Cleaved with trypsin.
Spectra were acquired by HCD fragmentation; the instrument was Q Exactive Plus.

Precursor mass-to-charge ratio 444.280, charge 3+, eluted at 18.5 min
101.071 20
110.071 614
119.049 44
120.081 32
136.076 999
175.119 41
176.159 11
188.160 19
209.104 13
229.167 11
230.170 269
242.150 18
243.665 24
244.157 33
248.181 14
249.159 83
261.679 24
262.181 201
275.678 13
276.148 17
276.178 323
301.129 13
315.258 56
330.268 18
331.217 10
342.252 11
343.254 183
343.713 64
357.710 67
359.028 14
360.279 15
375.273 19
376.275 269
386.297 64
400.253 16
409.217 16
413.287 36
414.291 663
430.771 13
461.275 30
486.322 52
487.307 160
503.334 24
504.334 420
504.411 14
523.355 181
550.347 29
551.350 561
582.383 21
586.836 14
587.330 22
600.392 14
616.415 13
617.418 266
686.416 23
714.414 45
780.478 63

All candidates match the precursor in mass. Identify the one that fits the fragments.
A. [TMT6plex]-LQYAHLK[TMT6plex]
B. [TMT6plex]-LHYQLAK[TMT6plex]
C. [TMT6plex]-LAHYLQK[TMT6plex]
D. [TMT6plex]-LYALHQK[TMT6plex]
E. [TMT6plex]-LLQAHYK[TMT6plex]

Answer: C

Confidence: 99%
Peak annotations:
101.071 → Q immonium
110.071 → H immonium
136.076 → Y immonium
209.104 → int(AH)
230.170 → intact tag
242.150 → int(LQ)
244.157 → y(2)-NH3 2+
276.178 → b(3) 2+
301.129 → int(HY)
315.258 → a(1)
343.254 → b(1)
357.710 → b(4) 2+
376.275 → y(1)
386.297 → a(2)
414.291 → b(2)
486.322 → y(2)-H2O
487.307 → y(2)-NH3
504.334 → y(2)
523.355 → a(3)
551.350 → b(3)
600.392 → y(3)-NH3
617.418 → y(3)
686.416 → a(4)
714.414 → b(4)
780.478 → y(4)